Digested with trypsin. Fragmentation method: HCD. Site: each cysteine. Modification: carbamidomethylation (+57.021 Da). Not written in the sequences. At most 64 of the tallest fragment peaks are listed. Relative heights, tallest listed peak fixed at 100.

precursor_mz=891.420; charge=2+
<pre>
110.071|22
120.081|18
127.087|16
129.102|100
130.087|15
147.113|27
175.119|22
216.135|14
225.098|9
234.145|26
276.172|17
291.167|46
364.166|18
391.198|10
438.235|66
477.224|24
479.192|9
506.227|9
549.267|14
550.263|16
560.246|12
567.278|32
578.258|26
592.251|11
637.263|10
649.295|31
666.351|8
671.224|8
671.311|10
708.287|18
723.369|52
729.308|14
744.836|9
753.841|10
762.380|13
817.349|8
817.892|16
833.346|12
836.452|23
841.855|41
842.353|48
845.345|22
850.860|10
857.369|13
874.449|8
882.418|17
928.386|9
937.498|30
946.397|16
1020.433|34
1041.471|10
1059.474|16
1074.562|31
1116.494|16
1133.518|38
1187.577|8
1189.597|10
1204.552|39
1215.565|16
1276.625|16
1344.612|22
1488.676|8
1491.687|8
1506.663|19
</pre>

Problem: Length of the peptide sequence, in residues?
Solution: A total of 16 residues.

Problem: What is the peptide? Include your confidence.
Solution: FKDDSN[Deamidated]HTIGVEFGSK
Confidence: near certain

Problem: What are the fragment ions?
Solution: 110.07 (immonium H); 120.08 (immonium F); 129.10 (y1-H2O+); 130.09 (y1-NH3+); 147.11 (y1+); 216.14 (y2-H2O+); 234.15 (y2+); 276.17 (b2+); 291.17 (y3+); 391.20 (b3+); 438.24 (y4+); 506.23 (b4+); 549.27 (y5-H2O+); 567.28 (y5+); 666.35 (y6+); 708.29 (b6+); 723.37 (y7+); 744.84 (y14-H2O++); 753.84 (y14++); 817.35 (a7+); 817.89 (y15++); 836.45 (y8+); 845.35 (b7+); 882.42 (precursor-H2O++); 928.39 (b8-H2O+); 937.50 (y9+); 946.40 (b8+); 1041.47 (b9-H2O+); 1059.47 (b9+); 1074.56 (y10+); 1116.49 (b10+); 1187.58 (a11+); 1189.60 (y11+); 1215.57 (b11+); 1276.63 (y12+); 1344.61 (b12+); 1488.68 (y14-H2O+); 1491.69 (b13+); 1506.66 (y14+)

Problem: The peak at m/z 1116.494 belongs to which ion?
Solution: Peak m/z 1116.494 -> b10+: the first 10 residues (FKDDSNHTIG), charge 1+.